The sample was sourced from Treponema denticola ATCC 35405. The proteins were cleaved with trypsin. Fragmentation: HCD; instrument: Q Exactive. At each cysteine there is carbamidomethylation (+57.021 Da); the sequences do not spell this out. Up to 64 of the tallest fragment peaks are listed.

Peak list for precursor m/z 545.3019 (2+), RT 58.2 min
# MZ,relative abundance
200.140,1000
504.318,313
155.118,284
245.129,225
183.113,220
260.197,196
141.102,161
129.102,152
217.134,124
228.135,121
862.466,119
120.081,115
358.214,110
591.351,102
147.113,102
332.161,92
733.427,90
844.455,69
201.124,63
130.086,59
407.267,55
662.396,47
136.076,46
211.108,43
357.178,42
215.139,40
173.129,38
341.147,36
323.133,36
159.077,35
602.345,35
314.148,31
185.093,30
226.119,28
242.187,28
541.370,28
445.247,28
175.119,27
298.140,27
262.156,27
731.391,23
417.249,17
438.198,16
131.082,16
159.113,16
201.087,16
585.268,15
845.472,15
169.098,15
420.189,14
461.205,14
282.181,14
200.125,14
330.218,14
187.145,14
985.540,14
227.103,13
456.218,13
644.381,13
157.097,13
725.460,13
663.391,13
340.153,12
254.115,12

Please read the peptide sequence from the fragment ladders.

For precursor m/z 545.3019 and charge 2+: neutral mass 1088.589 Da.

y ladder, read from the C-terminal end, beginning with water plus a proton (19.018):
y1 147.113: +128.095 = K
y2 260.197: +113.084 = L/I
y3 407.267: +147.070 = F
y4 504.318: +97.051 = P
y5 591.351: +87.033 = S
y6 662.396: +71.045 = A
y7 733.427: +71.031 = A
y8 862.466: +129.039 = E
From the last y ion to the whole peptide (MH+): 227.13 = a gap that fits A + R, or L/I + N, or Q + V (order open)

b ions read from the N-terminal end; the starting point is a proton (1.007):
b2 228.135: +227.128 = a gap that fits A + R, or L/I + N, or Q + V (order open)
b3 357.178: +129.043 = E

So far the sequence reads [gap 227.128]EAASPFLK, with masses in place of the unread parts. L stands for leucine or isoleucine, which have the same mass.

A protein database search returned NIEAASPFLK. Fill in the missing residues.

NI weighs 227.127, for the gap of 227.128.
Calculated mass 1088.587 Da; observed 1088.589 Da.

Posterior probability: 0.99
Assigned peaks: y1 +K (147.113), y2 +L (260.197), y3 +F (407.267), y4 +P (504.318), y5 +S (591.351), y6 +A (662.396), y7 +A (733.427), y8 +E (862.466), b2 +NI (228.135), b3 +E (357.178), y1-H2O (129.102), y1-NH3 (130.086), y2-H2O (242.187), y6-H2O (644.381), y7-H2O^2 (358.214), y8-H2O (844.455), b2-NH3 (211.108), b3-NH3 (340.153), a2 (200.140), int AS-CO (131.082), int SP-CO (157.097), int AS (159.077), int SP (185.093), int EA (201.087), int PF-CO (217.134), int PF (245.129), int SPF-H2O (314.148), int SPF (332.161), int SPFL (445.247), Imm-F (120.081)